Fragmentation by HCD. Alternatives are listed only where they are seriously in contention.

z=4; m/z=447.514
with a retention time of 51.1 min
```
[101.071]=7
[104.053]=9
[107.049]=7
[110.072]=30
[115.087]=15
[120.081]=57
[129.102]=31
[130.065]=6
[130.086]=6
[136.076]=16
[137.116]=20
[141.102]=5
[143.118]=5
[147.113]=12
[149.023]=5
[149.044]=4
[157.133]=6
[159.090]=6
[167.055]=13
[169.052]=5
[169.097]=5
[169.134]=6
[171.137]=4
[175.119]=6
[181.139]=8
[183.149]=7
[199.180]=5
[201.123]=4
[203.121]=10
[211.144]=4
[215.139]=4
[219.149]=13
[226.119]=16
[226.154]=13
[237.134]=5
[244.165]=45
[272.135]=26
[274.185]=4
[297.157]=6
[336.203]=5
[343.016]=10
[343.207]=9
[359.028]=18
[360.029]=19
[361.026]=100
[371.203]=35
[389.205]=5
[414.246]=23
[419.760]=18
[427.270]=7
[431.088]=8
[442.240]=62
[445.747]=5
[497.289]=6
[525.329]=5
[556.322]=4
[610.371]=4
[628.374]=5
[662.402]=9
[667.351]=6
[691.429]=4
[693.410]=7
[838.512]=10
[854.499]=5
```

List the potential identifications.
RDVAPQAPVHFLVIPK 0.99

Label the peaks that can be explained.
imm(Q) 101.071, imm(H) 110.072, imm(F) 120.081, y1-H2O 129.102, y1-NH3 130.086, y1 147.113, y2-H2O 226.154, y2 244.165, b2 272.135, int(APQ) 297.157, a3 343.207, b3 371.203, a4 414.246, y7^2 427.270, b4 442.240, int(VHFL) 497.289, y9^2 525.329, b6 667.351, int(PVHFLV) 693.410

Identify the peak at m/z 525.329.
For m/z 525.329, the assignment is y9^2: the last 9 residues (PVHFLVIPK), charge 2+.

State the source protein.
Adenosine 5'-monophosphoramidase HINT2 (HINT2, Q9BX68), residues 79 to 94.

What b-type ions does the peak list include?
b2, b3, b4 and b6.

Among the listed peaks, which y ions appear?
y1, y2, y7 and y9.